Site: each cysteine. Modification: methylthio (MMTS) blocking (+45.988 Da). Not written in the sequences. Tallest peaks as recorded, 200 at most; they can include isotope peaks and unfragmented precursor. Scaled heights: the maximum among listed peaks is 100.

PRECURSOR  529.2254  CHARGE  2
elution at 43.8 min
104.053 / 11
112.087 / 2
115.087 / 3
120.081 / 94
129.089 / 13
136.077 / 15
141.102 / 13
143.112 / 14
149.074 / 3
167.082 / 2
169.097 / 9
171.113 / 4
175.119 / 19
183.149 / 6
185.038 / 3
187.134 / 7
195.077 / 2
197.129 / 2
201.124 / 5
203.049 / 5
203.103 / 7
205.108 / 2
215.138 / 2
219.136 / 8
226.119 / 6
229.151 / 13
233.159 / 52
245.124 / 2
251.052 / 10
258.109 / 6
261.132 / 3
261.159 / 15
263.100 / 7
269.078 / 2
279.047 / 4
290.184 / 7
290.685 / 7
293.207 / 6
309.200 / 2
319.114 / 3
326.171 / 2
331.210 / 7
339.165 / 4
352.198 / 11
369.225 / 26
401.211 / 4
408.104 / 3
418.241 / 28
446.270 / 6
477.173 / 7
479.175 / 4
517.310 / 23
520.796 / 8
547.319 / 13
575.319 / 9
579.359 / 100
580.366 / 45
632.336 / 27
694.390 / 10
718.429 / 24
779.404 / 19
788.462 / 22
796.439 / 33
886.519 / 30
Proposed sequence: ECFDVSGVR (prob. 0.99)
Modifications: only the fixed ones
Observed mass: 1056.436 Da
Order not fixed by the main ion series: E1-C2, G7-V8
Fragment ions:
- 112.087: R-NH3 immonium
- 120.081: F immonium
- 175.119: y_1
- 251.052: a_2
- 279.047: b_2
- 331.210: y_3
- 401.211: y_4-NH3
- 408.104: b_3-H2O
- 418.241: y_4
- 517.310: y_5
- 632.336: y_6
- 779.404: y_7

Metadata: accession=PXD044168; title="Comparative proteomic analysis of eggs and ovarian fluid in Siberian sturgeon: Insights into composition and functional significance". The sample was prepared from Acipenser baerii. Proteins were subjected to digestion with trypsin. Spectrometer: Orbitrap Exploris 480.